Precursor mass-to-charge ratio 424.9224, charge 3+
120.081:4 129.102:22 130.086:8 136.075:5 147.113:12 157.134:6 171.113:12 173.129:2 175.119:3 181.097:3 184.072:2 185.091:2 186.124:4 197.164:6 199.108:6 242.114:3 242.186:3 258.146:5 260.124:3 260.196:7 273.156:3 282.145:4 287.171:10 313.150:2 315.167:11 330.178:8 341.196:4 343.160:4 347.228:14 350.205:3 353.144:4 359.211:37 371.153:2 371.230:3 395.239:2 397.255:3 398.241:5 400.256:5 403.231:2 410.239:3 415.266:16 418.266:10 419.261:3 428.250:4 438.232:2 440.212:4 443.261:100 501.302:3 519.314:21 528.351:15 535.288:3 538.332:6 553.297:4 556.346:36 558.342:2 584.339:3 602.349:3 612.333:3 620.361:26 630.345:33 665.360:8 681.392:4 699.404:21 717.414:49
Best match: KGSGLLPTTASLK
Certainty: 99%
Mods: none
Elemental formula: C56H101N15O18
Calculated mass: 1271.7449 Da
Precursor error: +0.4 ppm
Intensity explained: 77%
Bonds covered: 11 of 12
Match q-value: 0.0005
From protein: Lysine-arginine-ornithine-binding periplasmic family protein (C7S16_1465, A0AAW9D596)
Organism: Burkholderia thailandensis
Annotated peaks: [(443.26, "b5"), (717.41, "y7"), (359.21, "y7++"), (556.35, "b6"), (620.36, "y6"), (129.10, "y1-H2O"), (519.31, "y5"), (699.40, "y7-H2O"), (415.27, "a5"), (528.35, "a6"), (347.23, "y3"), (147.11, "y1"), (171.11, "int. GL"), (315.17, "int. GSGL"), (418.27, "y4"), (130.09, "y1-NH3"), (330.18, "b4"), (260.20, "y2"), (199.11, "int. PT"), (538.33, "b6-H2O"), (400.26, "y4-H2O"), (258.15, "int. SGL"), (428.25, "b9++"), (186.12, "b2"), (501.30, "y5-H2O"), (242.11, "int. TAS-H2O"), (602.35, "y6-H2O"), (181.10, "int. PT-H2O"), (260.12, "int. TAS"), (350.21, "y7-H2O++"), (273.16, "b3"), (371.23, "int. SGLL"), (242.19, "y2-H2O"), (313.15, "b4-NH3")]

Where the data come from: Species in the dataset: Homo sapiens and Burkholderia thailandensis. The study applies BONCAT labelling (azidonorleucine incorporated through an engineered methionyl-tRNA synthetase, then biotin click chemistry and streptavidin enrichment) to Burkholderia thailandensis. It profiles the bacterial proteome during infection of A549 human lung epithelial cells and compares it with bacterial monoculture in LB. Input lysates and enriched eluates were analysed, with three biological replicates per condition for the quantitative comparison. Conditions of this sample: extract: total lysate (input); fraction: gel band 9. Protease: trypsin. What were the spectra measured on? Q Exactive.